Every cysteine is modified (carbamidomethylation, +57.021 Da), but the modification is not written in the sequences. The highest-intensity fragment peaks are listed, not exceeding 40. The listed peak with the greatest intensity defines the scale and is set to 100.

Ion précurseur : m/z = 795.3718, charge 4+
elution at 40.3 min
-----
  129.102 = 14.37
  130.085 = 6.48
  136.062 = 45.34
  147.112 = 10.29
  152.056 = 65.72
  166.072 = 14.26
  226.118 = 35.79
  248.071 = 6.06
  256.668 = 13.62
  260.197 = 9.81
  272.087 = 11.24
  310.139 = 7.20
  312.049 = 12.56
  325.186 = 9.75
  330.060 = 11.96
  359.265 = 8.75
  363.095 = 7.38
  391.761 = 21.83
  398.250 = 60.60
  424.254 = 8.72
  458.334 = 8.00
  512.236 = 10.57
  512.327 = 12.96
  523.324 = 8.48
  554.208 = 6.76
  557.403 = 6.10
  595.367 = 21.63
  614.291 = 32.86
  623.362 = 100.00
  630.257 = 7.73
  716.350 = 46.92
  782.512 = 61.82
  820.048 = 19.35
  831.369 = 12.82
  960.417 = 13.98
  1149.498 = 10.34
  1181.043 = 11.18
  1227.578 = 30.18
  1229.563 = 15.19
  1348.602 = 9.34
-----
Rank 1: RIQPQPPDEDGDHS(ph)DKEDEQPQVVVLK 90%
Elemental formula: C131H209N38O52P; Intensity explained: 49%; Species: Homo sapiens; Precursor neutral mass: 3177.458 Da; Order not fixed by the main ion series: R1-Q3, P4-Q5, P6-D12, H13-Q20, P21-Q22
Labelled peaks: 147.112 y1 | 260.197 y2 | 359.265 y3 | 458.334 y4 | 557.403 y5 | 782.512 y7 | 391.761 y7 2+ | 398.250 b3 | 623.362 b5 | 1348.602 b12 | 129.102 y1-H2O | 130.085 y1-NH3 | 1181.043 y21-H3PO4 2+ | 1229.563 y22-H3PO4 2+ | 595.367 a5 | 310.139 int. PPD | 325.186 int. PQV | 424.254 int. PQVV | 523.324 int. PQVVV | 554.208 int. PPDED

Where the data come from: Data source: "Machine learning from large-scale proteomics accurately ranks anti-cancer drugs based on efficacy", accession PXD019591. In terms of species, the sample is from Homo sapiens. Recorded for this sample: material: cancer cell line. Proteolysis: trypsin. Instrument for these spectra: Q Exactive Plus.